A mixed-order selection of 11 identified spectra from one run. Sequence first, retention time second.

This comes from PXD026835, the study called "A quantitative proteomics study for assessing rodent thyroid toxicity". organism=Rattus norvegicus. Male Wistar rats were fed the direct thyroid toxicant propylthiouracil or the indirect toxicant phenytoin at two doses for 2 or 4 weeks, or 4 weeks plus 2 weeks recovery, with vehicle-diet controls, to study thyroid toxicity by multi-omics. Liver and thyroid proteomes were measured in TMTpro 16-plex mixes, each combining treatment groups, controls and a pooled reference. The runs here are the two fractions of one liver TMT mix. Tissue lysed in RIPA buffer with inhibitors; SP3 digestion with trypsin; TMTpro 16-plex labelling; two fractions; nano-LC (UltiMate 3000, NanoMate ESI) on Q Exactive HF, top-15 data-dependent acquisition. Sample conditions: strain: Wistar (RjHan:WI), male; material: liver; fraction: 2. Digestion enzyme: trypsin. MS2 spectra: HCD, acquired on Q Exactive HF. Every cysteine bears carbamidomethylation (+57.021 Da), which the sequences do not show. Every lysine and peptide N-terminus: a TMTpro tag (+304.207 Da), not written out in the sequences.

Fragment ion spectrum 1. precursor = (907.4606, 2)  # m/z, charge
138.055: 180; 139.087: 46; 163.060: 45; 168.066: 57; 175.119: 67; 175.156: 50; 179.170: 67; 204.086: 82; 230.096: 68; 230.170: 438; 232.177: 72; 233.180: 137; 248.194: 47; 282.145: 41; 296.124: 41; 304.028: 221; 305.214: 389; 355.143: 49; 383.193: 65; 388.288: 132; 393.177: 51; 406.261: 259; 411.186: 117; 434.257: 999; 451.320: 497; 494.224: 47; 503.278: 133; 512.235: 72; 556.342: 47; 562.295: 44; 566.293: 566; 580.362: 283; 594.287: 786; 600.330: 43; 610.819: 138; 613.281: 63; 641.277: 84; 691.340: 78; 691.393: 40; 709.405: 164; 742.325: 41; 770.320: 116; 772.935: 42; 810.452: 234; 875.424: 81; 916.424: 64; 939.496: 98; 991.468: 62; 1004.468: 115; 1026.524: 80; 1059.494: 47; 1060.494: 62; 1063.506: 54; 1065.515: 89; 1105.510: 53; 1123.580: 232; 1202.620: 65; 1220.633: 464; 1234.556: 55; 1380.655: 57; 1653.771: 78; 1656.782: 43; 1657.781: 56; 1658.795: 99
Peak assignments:
282.145  int PPS
305.214  cleaved tag
355.143  int CPP
406.261  a1
411.186  int PPSE
434.257  b1
451.320  y1
512.235  int PPSET
562.295  y7++
566.293  a2
580.362  y2
594.287  b2
610.819  y8++
641.277  int PPSETE
691.340  b3
691.393  y3-H2O
709.405  y3
810.452  y4
875.424  b5
939.496  y5
1004.468  b6
1026.524  y6
1105.510  b7
1123.580  y7
1202.620  y8-H2O
1220.633  y8
1234.556  b8
1380.655  y9
Call: ECPPSETEEK (99%)
RT (min): 41.5

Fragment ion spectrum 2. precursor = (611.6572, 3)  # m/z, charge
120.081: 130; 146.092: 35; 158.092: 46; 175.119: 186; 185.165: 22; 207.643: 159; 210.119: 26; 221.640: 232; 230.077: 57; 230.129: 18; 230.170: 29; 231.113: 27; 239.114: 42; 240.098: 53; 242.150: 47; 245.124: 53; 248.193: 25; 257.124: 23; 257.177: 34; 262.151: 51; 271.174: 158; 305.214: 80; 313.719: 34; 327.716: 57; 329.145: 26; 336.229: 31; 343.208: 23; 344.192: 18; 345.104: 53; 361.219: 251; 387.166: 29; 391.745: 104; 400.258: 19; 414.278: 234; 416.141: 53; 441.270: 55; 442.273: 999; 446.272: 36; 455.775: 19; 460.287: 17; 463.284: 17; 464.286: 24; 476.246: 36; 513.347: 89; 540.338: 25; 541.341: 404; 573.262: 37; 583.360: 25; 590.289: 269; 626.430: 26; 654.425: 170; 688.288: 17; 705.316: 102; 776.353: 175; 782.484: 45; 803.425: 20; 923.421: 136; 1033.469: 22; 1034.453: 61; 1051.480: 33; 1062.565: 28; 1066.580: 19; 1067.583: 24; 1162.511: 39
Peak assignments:
120.081  imm F
158.092  y1-NH3
175.119  y1
221.640  b1++
230.077  int DN
242.150  int LQ
245.124  y2-NH3
257.124  int QQ
262.151  y2
271.174  b2++
305.214  cleaved tag
327.716  b3++
329.145  int NDV
343.208  y3-H2O
344.192  y3-NH3
345.104  int DND
361.219  y3
391.745  b4++
414.278  a1
416.141  int ADND
442.273  b1
455.775  b5++
476.246  y4
513.347  a2
541.341  b2
573.262  y5-NH3
590.289  y5
626.430  a3
654.425  b3
688.288  y6-NH3
705.316  y6
776.353  y7
782.484  b4
923.421  y8
1033.469  y9-H2O
1034.453  y9-NH3
1051.480  y9
1162.511  y10-NH3
Call: HVLQQFADNDVSR (99%)
RT (min): 56.5

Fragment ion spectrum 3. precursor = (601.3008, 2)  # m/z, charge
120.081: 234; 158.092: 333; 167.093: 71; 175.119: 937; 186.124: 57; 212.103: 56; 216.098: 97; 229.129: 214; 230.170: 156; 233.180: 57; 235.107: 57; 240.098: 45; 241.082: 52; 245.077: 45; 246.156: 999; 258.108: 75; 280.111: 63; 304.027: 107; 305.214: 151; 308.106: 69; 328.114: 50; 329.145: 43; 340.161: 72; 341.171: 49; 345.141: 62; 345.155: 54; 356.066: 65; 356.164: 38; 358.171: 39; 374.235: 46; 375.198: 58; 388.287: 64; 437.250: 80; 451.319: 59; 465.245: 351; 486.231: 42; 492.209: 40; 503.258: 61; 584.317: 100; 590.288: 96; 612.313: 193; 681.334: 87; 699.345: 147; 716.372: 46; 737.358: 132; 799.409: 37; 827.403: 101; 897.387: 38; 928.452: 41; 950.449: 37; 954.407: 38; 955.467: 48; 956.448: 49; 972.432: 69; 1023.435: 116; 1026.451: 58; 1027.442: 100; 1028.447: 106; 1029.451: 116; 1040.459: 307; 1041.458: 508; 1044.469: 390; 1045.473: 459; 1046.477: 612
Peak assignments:
120.081  imm F
158.092  y1-NH3
175.119  y1
216.098  int SQ
229.129  y2-NH3
235.107  int FS
240.098  int QE-H2O
246.156  y2
258.108  int QE
305.214  cleaved tag
329.145  int QEA
345.141  int SQE
358.171  y3-NH3
375.198  y3
437.250  a1
465.245  b1
486.231  y4-NH3
492.209  int FSQE
503.258  y4
584.317  a2
590.288  y5
612.313  b2
681.334  b3-H2O
699.345  b3
737.358  y6
799.409  a4
827.403  b4
928.452  a5
956.448  b5
Call: CFSQEAR (99%)
RT (min): 33.8

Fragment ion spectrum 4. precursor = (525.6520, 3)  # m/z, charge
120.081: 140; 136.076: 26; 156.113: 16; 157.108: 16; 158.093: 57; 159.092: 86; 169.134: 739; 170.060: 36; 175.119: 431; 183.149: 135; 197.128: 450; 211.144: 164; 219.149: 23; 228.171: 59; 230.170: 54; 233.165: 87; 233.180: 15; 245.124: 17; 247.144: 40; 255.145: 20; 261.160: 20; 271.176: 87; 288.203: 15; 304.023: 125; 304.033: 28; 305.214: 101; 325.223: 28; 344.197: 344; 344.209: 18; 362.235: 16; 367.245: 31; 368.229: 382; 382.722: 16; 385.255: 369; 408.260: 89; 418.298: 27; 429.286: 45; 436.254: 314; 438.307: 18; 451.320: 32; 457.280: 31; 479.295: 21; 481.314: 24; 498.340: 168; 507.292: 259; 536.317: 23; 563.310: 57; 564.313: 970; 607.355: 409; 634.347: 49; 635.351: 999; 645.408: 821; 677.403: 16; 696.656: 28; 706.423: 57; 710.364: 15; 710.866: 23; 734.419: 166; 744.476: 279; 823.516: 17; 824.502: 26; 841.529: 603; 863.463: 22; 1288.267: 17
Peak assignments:
120.081  imm F
157.108  y1-H2O
158.093  y1-NH3
169.134  int VP-CO
175.119  y1
183.149  int IP-CO
197.128  int VP
211.144  int IP
219.149  int VF-CO
233.165  int FI-CO
247.144  int VF
261.160  int FI
271.176  y2-NH3
288.203  y2
305.214  cleaved tag
344.197  int PVF
367.245  y3-H2O
368.229  y3-NH3
385.255  y3
408.260  a1
436.254  b1
457.280  int PVFI
479.295  a2
481.314  y4-NH3
498.340  y4
507.292  b2
536.317  a3
564.313  b3
607.355  a4
635.351  b4
645.408  y5
706.423  a5
734.419  b5
744.476  y6
824.502  y7-NH3
841.529  y7
Call: MAGAVPVFIPLR (99%)
RT (min): 98.3

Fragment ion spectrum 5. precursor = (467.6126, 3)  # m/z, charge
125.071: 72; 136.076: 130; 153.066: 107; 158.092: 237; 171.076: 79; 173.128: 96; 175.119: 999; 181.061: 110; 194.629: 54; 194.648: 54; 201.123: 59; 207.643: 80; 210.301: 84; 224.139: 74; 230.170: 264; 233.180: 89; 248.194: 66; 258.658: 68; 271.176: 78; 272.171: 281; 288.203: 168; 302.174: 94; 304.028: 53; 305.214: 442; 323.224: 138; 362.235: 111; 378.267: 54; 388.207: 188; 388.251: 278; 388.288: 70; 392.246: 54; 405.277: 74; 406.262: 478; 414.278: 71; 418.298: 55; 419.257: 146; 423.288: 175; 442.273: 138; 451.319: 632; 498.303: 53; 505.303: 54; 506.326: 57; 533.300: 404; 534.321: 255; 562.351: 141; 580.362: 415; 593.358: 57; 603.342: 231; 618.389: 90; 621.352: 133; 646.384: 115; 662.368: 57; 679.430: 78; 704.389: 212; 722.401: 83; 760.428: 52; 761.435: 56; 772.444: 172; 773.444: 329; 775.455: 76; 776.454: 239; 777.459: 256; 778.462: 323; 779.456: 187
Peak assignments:
305.214  cleaved tag
378.267  a1
406.262  b1
451.319  y1
506.326  a2
534.321  b2
562.351  y2-H2O
580.362  y2
593.358  a3
603.342  b3-H2O
621.352  b3
679.430  y3
704.389  b4-H2O
722.401  b4
Call: TQSTVEK (99%)
RT (min): 36.3

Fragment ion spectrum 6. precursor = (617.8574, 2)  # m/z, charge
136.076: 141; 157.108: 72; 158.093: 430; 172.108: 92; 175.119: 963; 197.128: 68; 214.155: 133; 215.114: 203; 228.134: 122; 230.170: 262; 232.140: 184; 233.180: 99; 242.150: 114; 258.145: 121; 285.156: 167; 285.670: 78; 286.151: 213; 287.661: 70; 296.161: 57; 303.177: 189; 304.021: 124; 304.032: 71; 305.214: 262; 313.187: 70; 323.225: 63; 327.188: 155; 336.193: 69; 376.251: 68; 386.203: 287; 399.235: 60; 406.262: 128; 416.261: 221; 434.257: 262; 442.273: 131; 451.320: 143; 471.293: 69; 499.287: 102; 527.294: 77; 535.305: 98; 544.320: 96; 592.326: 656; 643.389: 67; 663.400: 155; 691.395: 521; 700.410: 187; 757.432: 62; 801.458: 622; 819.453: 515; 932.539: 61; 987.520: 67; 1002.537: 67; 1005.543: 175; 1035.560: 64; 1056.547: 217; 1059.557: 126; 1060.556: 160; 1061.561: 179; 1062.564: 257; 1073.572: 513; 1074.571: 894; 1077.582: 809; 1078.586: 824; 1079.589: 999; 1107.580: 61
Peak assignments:
157.108  y1-H2O
158.093  y1-NH3
175.119  y1
215.114  y2-NH3
232.140  y2
242.150  int IAG
258.145  int TGV
285.156  int GVQ
286.151  y3-NH3
303.177  y3
305.214  cleaved tag
313.187  int QIA
386.203  int TGVQ
399.235  y4-NH3
406.262  a1
416.261  y4
434.257  b1
527.294  y5-NH3
535.305  b2
544.320  y5
592.326  b3
643.389  y6
663.400  a4
691.395  b4
700.410  y7
801.458  y8
819.453  b5
932.539  b6
Call: ETGVQIAGR (99%)
RT (min): 40.8

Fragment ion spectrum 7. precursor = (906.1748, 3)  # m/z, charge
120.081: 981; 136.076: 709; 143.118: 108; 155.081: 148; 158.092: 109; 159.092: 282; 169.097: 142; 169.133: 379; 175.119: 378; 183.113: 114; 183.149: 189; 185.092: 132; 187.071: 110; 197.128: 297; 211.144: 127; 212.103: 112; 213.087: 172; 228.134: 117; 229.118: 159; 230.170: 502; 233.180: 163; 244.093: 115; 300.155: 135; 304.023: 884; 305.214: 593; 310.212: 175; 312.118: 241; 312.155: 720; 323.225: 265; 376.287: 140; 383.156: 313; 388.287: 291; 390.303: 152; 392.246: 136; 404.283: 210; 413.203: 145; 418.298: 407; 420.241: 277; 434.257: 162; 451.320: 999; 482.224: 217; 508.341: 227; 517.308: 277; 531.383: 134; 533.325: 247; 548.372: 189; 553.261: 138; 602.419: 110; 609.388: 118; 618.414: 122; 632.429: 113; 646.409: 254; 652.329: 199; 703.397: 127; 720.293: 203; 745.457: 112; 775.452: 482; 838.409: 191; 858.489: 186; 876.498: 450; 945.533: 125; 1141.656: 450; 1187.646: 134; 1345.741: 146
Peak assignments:
120.081  imm F
158.092  y1-NH3
175.119  y1
300.155  int DLA
305.214  cleaved tag
310.212  int PVL
312.155  int PVD
392.246  a1
413.203  int TPVD
420.241  b1
517.308  y5
533.325  b2
618.414  a3
646.409  b3
775.452  b4
858.489  b5-H2O
876.498  b5
945.533  y9
1141.656  y11
1187.646  b8
1345.741  y13
Call: DILETPVDLAGFPVLLSDTAGLR (99%)
RT (min): 121.8

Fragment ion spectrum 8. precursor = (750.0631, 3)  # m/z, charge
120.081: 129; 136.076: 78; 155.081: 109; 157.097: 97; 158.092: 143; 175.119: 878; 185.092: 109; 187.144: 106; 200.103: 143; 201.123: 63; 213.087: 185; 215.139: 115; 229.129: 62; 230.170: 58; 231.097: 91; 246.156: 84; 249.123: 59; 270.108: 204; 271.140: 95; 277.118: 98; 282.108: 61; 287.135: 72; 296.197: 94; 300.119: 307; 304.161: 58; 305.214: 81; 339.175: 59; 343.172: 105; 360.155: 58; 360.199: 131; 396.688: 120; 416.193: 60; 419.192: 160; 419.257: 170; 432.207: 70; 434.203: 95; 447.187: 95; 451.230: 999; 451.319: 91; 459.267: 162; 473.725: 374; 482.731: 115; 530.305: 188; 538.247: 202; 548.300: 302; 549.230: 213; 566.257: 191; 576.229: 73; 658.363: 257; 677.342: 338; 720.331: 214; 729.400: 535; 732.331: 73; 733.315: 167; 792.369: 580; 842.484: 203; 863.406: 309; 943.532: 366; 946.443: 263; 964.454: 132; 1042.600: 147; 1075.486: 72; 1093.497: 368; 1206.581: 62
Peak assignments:
158.092  y1-NH3
175.119  y1
187.144  int TL-CO
200.103  int AQ
201.123  int VT
213.087  int TE-H2O
215.139  int TL
229.129  y2-NH3
231.097  int TE
246.156  y2
271.140  int AQA
305.214  cleaved tag
343.172  y3-NH3
360.199  y3
419.257  b1
459.267  y4
530.305  y5
548.300  b2
658.363  y6
677.342  b3
729.400  y7
792.369  b4
842.484  y8
863.406  b5
943.532  y9
946.443  b6-H2O
964.454  b6
1042.600  y10
1075.486  b7-H2O
1093.497  b7
1206.581  b8
Call: NEEDATELVTLAQAVNAR (99%)
RT (min): 97.8

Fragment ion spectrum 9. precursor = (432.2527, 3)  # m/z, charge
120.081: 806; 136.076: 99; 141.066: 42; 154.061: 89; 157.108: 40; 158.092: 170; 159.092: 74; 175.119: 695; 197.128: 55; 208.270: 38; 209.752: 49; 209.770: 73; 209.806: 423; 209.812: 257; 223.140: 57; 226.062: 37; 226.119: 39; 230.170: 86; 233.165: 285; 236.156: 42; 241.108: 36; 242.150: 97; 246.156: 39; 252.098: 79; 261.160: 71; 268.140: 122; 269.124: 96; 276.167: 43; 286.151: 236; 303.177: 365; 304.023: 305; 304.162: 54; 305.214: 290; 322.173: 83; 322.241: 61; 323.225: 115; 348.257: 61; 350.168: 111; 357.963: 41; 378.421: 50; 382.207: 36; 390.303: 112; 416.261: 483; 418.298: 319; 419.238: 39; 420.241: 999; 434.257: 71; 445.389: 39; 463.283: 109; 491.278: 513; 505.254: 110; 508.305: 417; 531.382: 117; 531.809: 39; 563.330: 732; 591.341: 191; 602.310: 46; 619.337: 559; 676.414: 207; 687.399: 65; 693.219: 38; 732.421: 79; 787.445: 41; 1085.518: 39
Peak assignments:
120.081  imm F
157.108  y1-H2O
158.092  y1-NH3
175.119  y1
233.165  int LF-CO
242.150  int QL
261.160  int LF
286.151  y2-NH3
303.177  y2
305.214  cleaved tag
416.261  y3
420.241  b1
463.283  a2
491.278  b2
563.330  y4
591.341  a3
602.310  b3-NH3
619.337  b3
676.414  y5
732.421  b4
787.445  y6-NH3
Call: DAQLFIQR (99%)
RT (min): 63.3

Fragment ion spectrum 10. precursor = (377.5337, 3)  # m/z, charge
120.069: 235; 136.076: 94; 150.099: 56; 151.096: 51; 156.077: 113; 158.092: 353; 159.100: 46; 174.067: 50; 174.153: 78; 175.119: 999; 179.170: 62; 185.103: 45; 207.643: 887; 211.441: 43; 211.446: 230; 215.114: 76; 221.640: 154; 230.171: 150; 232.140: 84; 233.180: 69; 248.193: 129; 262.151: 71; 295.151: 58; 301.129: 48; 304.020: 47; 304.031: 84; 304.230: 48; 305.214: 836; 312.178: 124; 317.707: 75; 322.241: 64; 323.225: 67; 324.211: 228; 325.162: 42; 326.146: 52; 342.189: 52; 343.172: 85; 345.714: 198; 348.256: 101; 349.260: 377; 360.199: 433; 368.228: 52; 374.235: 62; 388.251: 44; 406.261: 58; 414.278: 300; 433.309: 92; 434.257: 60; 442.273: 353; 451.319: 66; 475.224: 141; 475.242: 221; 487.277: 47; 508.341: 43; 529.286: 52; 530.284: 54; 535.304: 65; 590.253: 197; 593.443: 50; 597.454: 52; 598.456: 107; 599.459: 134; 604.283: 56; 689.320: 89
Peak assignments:
158.092  y1-NH3
175.119  y1
215.114  y2-NH3
221.640  b1++
232.140  y2
305.214  cleaved tag
342.189  y3-H2O
343.172  y3-NH3
360.199  y3
414.278  a1
442.273  b1
475.224  y4
590.253  y5
689.320  y6
Call: HVDDQGR (99%)
RT (min): 15.2

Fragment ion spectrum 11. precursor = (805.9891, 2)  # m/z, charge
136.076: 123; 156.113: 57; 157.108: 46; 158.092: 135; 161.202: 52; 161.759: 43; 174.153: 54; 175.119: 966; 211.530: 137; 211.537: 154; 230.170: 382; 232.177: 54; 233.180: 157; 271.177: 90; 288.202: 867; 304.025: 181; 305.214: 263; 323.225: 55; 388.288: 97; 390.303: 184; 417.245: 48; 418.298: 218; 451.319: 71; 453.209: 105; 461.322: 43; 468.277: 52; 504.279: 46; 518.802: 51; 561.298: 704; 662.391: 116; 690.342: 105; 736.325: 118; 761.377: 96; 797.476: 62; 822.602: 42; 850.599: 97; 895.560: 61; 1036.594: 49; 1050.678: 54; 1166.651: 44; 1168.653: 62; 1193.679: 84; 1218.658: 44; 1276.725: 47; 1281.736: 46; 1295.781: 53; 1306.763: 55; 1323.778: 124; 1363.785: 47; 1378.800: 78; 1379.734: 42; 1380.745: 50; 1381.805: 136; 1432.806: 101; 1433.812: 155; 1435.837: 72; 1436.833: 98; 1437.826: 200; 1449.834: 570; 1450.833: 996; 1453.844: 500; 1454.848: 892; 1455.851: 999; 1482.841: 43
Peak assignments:
157.108  y1-H2O
158.092  y1-NH3
175.119  y1
271.177  y2-NH3
288.202  y2
305.214  cleaved tag
390.303  a1
417.245  y3
418.298  b1
504.279  y4
561.298  y5
662.391  b7++
690.342  y6
761.377  y7
797.476  p-NH3++
822.602  a2
850.599  b2
1050.678  b4
1193.679  y8
1295.781  a7
1323.778  b7
Call: LKAEGSEIR (99%)
RT (min): 44.9